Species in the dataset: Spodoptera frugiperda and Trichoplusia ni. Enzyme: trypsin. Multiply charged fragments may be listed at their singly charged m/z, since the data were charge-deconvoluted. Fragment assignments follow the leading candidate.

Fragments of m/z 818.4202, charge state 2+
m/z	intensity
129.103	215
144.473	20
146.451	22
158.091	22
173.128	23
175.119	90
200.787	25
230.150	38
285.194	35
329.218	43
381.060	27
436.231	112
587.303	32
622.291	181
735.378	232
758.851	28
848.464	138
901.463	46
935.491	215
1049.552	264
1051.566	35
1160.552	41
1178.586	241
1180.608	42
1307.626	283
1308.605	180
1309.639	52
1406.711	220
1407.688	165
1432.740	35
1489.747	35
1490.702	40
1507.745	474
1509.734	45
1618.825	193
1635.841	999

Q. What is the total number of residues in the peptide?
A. It has 14 residues.

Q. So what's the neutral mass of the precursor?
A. Taking the proton mass 1.00728 off the m/z and then multiplying by 2 gives 1634.826 Da.

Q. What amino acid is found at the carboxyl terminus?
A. R (arginine).

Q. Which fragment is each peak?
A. 158.091: y(1)-NH3+ | 175.119: y(1)+ | 230.150: b(2)+ | 329.218: b(3)+ | 436.231: y(3)+ | 587.303: b(5)+ | 622.291: y(5)+ | 735.378: y(6)+ | 848.464: y(7)+ | 901.463: b(8)+ | 935.491: y(8)+ | 1178.586: y(10)+ | 1307.626: y(11)+ | 1489.747: y(13)-H2O+ | 1490.702: y(13)-NH3+ | 1507.745: y(13)+ | 1635.841: p+

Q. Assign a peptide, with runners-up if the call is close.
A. KTVEENSILGEFNR
Confidence: 0.99

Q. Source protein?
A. Synapse-associated protein of 47 kDa isoform X3 (LOC118277781, A0A9R0DGG2, Spodoptera frugiperda), residues 198 to 211 (shared; other genes: 1).

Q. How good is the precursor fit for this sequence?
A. The calculated value is m/z 818.4205, and the resulting error is -0.3 ppm.

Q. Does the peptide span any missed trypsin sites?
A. 1 altogether: after K1.